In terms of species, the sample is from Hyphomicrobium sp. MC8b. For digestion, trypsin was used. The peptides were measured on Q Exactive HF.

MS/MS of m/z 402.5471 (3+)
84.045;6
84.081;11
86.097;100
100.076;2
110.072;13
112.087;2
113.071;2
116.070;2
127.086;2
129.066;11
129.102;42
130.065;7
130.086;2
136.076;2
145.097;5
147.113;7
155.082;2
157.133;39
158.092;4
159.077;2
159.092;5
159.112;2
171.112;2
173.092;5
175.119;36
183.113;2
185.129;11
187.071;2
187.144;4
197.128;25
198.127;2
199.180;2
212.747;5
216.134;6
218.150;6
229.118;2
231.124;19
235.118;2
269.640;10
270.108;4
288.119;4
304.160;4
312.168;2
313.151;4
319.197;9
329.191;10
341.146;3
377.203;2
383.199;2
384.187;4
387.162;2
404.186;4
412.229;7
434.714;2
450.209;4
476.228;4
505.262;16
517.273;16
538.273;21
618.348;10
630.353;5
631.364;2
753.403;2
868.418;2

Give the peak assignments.
  84.045 a1
  84.081 immonium K-NH3
  86.097 immonium L/I
  110.072 immonium H
  112.087 immonium R-NH3
  158.092 y1-NH3
  175.119 y1
  197.128 a2
  216.134 internal SK
  229.118 internal LD
  235.118 internal HP
  269.640 y4^2+
  304.160 y2
  377.203 y6^2+
  383.199 y3-H2O
  384.187 y3-NH3
  434.714 y7^2+
  538.273 y4
  753.403 y6
  868.418 y7

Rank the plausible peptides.
(-17.03)-QILDSKHPER [strong]

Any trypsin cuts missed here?
Yes, 1: after K6.